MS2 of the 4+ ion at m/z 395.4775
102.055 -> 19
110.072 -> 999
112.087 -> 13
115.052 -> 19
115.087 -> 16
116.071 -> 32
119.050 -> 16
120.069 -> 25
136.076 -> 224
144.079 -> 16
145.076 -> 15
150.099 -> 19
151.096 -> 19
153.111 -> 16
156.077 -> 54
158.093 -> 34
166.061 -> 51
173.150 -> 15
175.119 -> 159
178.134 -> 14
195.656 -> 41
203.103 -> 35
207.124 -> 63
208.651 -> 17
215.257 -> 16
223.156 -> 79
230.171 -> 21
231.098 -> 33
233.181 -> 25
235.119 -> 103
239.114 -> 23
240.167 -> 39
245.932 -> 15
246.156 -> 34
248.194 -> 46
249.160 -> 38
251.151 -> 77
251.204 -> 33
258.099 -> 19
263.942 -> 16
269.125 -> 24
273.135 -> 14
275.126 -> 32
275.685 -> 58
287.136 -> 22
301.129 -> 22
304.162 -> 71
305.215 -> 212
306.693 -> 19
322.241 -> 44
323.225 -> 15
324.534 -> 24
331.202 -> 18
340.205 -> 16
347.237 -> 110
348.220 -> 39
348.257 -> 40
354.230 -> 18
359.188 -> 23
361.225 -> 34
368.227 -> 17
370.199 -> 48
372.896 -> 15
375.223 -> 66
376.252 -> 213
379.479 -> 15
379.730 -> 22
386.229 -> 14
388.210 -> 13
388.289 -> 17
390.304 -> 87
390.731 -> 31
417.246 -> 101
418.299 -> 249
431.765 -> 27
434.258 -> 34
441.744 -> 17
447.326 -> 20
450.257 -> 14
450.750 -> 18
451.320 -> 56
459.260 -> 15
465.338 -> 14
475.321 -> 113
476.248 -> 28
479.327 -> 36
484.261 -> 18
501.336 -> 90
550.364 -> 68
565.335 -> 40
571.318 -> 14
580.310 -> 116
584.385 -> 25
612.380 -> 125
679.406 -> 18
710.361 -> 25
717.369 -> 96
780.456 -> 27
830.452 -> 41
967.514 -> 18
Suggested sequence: (tmtpro)-AVHHLHYIER, 99%
Theoretical neutral mass: 1577.8751 Da; Mass error: +3.6 ppm; Matched intensity: 56%; Backbone bonds with an ion: 9 of 9; Species: Homo sapiens
Marked peaks: 102.055 -> Imm-E | 110.072 -> Imm-H | 112.087 -> Imm-R-NH3 | 136.076 -> Imm-Y | 158.093 -> y1-NH3 | 175.119 -> y1 | 223.156 -> int HL-CO | 251.151 -> int HL | 273.135 -> int HY-CO | 275.126 -> int HH | 287.136 -> y2-NH3 | 301.129 -> int HY | 304.162 -> y2 | 305.215 -> cleaved tag | 306.693 -> b3++ | 348.257 -> a1 | 359.188 -> y5++ | 375.223 -> b4++ | 376.252 -> b1 | 388.210 -> int HHL | 417.246 -> y3 | 431.765 -> b5++ | 447.326 -> a2 | 475.321 -> b2 | 484.261 -> y7++ | 580.310 -> y4 | 584.385 -> a3 | 612.380 -> b3 | 717.369 -> y5 | 830.452 -> y6 | 967.514 -> y7

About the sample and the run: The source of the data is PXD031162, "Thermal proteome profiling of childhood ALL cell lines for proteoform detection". The sample was taken from Homo sapiens. Protein digestion was performed with trypsin. Peptides were fragmented with HCD and the spectra were recorded on Q Exactive HF.